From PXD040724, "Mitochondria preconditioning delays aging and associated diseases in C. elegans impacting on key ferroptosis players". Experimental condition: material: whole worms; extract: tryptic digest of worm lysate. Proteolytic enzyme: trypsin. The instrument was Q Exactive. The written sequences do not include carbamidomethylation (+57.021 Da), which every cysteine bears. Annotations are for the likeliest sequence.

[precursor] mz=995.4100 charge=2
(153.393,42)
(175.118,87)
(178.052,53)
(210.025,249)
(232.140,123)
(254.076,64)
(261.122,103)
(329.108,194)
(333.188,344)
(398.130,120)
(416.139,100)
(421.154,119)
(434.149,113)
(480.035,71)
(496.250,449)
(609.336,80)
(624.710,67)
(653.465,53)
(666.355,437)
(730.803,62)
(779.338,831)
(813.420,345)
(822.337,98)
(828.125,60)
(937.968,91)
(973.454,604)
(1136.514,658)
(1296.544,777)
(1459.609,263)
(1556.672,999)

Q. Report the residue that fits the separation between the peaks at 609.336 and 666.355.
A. The two peaks differ by 57.019; this matches glycine (G), residue mass 57.021.

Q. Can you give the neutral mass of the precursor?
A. That works out to 1988.805 Da: (m/z − 1.00728) × 2.

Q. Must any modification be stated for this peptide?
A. No, none to report.

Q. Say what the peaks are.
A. y1+ +R at 175.12 | y2+ +G at 232.14 | y3+ +T at 333.19 | y4+ +Y at 496.25 | y5+ +L at 609.34 | y6+ +G at 666.36 | y7+ +F at 813.42 | y8+ +C at 973.45 | y9+ +Y at 1136.51 | y10+ +C at 1296.54 | y11+ +Y at 1459.61 | y12+ +P at 1556.67 | b5+ at 434.15 | b4-H2O+ at 329.11 | b5-H2O+ at 416.14 | PY internal at 261.12 | PYC internal at 421.15

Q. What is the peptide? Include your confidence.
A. DSSGSPYCYCFGLYTGR
Confidence: 0.99
Could also be: -

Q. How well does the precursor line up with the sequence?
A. Calculation gives m/z 995.4089, hence an error of +1.1 ppm.

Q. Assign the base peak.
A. Peak at m/z 1556.672, assigned y12+: the last 12 residues (PYCYCFGLYTGR), charge 1+.

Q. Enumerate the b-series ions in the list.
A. b5.